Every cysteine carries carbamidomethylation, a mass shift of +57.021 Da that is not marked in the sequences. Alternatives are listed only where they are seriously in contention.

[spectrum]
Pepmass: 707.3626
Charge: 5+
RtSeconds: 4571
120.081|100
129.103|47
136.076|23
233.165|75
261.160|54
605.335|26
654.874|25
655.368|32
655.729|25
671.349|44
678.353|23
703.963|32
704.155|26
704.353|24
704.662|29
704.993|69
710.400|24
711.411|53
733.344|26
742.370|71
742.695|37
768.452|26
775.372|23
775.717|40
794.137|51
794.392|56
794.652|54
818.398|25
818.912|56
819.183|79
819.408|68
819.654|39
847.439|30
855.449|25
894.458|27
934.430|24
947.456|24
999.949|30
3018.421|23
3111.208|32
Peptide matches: {"FLVHNVKELEVLLMCNKSYCAEIAHNVSSK": "good, 90%"}
Modifications: only the fixed ones | Chemical formula: C155H250N42O46S3 | Theoretical neutral mass: 3531.7677 Da | Share of listed intensity explained: 46% | Bond coverage: 10 of 29 | Protein: Large ribosomal subunit protein eL32 (Rpl32, P62911) | Species: Mus musculus | Measured neutral mass: 3531.777 Da
Fragment assignments:
| m/z | ion |
|---|---|
| 671.349 | y6+ |
| 733.344 | y13++ |
| 934.430 | y16++ +CNK |
| 999.949 | y17++ +M |
| 704.662 | y18+++ +L |
| 775.372 | y20+++ +VL |
| 818.398 | y21+++ +E |
| 261.160 | b2+ +FL |
| 710.400 | b6+ |
| 605.335 | b10++ |
| 654.874 | b11++ +V |
| 711.411 | b12++ +L |
| 129.103 | y1-H2O+ |
| 233.165 | a2+ |
| 703.963 | p-NH3^5 |
| 120.081 | F immonium |
| 136.076 | Y immonium |
| 704.993 | y18+++ M+1 |

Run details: Taxon: Mus musculus. Experimental condition: material: primary myoblasts; genotype: floxed control (Tnf flox); time: 2 days differentiation; extract: nuclear protein fraction. Cleavage enzyme: trypsin. The mass spectrometer used was Orbitrap Exploris 480, with HCD as the fragmentation method.